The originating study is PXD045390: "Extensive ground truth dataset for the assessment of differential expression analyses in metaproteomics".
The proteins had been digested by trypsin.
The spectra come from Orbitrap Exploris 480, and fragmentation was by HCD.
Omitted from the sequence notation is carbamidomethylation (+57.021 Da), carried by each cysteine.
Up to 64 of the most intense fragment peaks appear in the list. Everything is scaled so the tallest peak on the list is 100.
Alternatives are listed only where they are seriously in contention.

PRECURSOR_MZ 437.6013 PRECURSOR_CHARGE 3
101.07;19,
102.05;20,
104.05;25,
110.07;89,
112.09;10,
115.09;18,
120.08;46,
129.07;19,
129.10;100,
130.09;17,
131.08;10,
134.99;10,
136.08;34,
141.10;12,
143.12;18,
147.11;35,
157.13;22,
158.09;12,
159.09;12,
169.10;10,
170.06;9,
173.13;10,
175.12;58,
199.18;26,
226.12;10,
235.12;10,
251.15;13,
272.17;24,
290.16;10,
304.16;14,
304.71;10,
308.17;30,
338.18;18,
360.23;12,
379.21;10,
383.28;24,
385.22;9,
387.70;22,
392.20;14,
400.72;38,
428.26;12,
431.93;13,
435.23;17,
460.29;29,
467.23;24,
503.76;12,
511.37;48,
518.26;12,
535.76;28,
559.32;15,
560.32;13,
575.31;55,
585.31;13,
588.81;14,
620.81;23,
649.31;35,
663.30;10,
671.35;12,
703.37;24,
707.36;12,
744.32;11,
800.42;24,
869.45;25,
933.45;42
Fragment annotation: 175.12: y1, 460.29: y4, 575.31: y5, 703.37: y6, 800.42: y7, 400.72: y7^2+, 383.28: b3, 511.37: b4, 304.71: b5^2+, 158.09: y1-17, 392.20: y7-17^2+, 360.23: b6-17^2+, 431.93: prec-17^3+, 101.07: Q immonium, 112.09: R-17 immonium
Candidate: RLLKPQDTLAR
Probability correct: 0.99
Elemental formula: C57H103N19O16 | Calculated monoisotopic mass: 1309.7830 Da | Bond coverage: 6 of 10 | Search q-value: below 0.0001